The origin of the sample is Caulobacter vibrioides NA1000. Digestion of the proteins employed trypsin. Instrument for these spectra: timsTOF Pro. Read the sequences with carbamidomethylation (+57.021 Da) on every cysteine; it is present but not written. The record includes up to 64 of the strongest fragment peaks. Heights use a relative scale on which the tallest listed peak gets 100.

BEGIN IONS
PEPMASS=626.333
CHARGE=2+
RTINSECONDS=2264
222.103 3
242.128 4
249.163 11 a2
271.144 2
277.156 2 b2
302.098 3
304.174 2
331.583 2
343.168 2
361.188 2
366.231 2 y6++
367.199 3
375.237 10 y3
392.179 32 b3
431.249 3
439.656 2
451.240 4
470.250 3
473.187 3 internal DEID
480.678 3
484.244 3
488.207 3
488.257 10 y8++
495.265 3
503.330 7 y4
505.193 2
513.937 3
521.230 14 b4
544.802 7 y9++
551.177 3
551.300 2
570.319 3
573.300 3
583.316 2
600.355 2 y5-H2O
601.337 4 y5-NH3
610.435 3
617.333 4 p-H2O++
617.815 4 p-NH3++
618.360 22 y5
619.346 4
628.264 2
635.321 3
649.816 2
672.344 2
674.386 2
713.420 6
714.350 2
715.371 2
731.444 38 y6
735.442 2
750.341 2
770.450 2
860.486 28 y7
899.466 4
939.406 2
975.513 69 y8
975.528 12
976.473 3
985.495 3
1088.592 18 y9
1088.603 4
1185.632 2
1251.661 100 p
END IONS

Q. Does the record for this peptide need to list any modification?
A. None.

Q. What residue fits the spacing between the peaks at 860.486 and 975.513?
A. It works out to 115.027, which fits aspartate (D) (residue mass 115.027).

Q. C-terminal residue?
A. That is arginine (R).

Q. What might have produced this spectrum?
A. YIDEIDKISR
Confidence: secure, 99%

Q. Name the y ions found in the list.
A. y3, y4, y5, y6, y7, y8 and y9.

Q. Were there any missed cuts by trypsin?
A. 1, on the C-terminal side of K7.

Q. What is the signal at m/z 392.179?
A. m/z 392.179: b3, the first 3 residues (YID), charge 1+.